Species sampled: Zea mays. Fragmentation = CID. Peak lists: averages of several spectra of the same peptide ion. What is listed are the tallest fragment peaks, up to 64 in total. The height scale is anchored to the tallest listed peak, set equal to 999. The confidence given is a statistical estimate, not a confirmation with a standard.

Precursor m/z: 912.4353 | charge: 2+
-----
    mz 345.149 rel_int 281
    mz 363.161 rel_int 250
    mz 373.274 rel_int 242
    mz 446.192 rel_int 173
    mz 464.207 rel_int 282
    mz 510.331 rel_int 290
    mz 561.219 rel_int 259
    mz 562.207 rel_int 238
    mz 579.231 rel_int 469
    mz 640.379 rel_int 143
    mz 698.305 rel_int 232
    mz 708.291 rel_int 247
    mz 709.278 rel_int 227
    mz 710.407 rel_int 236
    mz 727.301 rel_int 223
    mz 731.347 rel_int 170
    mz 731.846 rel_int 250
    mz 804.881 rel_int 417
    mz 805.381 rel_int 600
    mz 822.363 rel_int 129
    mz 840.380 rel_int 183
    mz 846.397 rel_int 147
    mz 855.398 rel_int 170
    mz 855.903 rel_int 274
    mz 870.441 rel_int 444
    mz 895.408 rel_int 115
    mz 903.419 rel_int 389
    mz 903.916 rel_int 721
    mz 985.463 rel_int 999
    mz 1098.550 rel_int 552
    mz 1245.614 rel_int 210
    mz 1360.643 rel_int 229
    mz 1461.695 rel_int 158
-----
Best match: NTFTDFIDC(cam)AEHLIK
ID confidence: 0.99
Mods: carbamidomethylation on C9
Chemical formula: C81H122N20O26S
Share of listed intensity explained: 91%
Order not shown by the fragments: A10-E11, L13-K15
Assignments:
mz,ion
345.15,b3-H2O
363.16,b3
373.27,y3
446.19,b4-H2O
464.21,b4
510.33,y4
561.22,b5-H2O
562.21,b5-NH3
579.23,b5
708.29,b6-H2O
709.28,b6-NH3
710.41,y6
731.35,y12++
731.85,y12++ isotope
804.88,y13++
805.38,y13++ isotope
822.36,b7-NH3
846.40,y14-H2O++
855.40,y14++
855.90,y14++ isotope
870.44,y7
903.42,precursor-H2O++
903.92,precursor-NH3++
985.46,y8
1098.55,y9
1245.61,y10
1360.64,y11
1461.70,y12